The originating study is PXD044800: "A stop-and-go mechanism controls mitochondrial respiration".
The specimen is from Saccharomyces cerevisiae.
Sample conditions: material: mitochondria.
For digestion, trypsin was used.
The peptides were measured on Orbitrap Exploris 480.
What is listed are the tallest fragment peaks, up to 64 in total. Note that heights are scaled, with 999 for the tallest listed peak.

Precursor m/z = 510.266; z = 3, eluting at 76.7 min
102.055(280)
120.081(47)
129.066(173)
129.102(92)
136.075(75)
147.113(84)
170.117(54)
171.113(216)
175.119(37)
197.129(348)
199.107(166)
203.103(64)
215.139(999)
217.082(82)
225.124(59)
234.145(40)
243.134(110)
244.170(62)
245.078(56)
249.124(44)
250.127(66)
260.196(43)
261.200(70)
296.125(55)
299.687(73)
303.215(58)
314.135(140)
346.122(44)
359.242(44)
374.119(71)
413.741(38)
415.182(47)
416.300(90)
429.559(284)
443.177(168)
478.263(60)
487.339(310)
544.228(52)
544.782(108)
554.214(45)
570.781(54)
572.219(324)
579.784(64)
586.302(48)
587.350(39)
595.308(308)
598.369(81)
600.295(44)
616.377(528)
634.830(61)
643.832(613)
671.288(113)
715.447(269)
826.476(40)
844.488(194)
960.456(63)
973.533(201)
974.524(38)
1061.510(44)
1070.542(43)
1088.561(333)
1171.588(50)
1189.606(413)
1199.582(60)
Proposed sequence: EIPTDEEVEAIRK (very high, 99%)
Modified residues: none
Formula: C65H109N17O25
Calculated monoisotopic mass: 1527.7781 Da
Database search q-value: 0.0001
From protein: Mitochondrial inner membrane m-AAA protease component YTA12 (YTA12, P40341)
Protein positions: 63-75
Organism: Saccharomyces cerevisiae
Measured neutral mass: 1527.776 Da
Order not fixed by the main ion series: E1-I2
Peaks accounted for: 102.055 a1; 129.102 y1-H2O; 147.113 y1; 171.113 int PT-CO; 199.107 int PT; 215.139 a2; 217.082 int TD; 225.124 b2-H2O; 243.134 b2; 244.170 y4++; 245.078 int DE; 296.125 int PTD-H2O; 299.687 y5-H2O++; 303.215 y2; 314.135 int PTD; 346.122 int TDE; 374.119 int DEE; 413.741 y7-H2O++; 416.300 y3; 429.559 y11+++; 443.177 int PTDE; 478.263 y8-H2O++; 487.339 y4; 544.782 y9++; 572.219 int PTDEE; 586.302 y10-H2O++; 595.308 y10++; 598.369 y5-H2O; 616.377 y5; 634.830 y11-H2O++; 643.832 y11++; 671.288 int PTDEEV; 715.447 y6; 826.476 y7-H2O; 844.488 y7; 973.533 y8; 1070.542 y9-H2O; 1088.561 y9; 1171.588 y10-H2O; 1189.606 y10